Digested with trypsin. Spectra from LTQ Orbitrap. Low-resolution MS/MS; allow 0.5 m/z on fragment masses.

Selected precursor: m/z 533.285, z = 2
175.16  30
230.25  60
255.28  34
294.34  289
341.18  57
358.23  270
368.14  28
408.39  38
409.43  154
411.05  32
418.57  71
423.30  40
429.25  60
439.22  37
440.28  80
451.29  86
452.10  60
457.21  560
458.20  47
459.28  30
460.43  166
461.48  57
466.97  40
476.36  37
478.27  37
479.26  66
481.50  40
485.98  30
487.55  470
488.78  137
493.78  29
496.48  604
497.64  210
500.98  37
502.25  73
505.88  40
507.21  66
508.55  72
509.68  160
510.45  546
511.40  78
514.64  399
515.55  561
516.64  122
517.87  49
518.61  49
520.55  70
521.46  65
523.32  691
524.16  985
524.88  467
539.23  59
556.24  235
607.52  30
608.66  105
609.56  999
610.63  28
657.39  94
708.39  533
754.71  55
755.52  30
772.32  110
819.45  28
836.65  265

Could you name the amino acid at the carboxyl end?
Arginine, written R.

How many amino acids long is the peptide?
Length: 9 residues.

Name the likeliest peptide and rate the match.
NDQVVTDLR[Label:13C(6)]
Estimated confidence: 99%
Alternatives: -

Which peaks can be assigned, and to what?
230.25 = b2; 294.34 = y2; 341.18 = b3-NH3; 358.23 = b3; 409.43 = y3; 439.22 = b4-H2O; 440.28 = b4-NH3; 457.21 = b4; 458.20 = b4 iso1; 510.45 = y4; 511.40 = y4 iso1; 524.16 = prec-H2O++; 556.24 = b5; 609.56 = y5; 610.63 = y5 iso1; 657.39 = b6; 708.39 = y6; 772.32 = b7; 836.65 = y7

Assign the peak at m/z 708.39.
The peak at m/z 708.39 belongs to y6, i.e. the last 6 residues (VVTDLR), charge 1+.

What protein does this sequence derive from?
Argininosuccinate lyase (ARG4, P04076), residues 115 to 123.

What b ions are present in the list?
b2, b3, b4, b5, b6 and b7.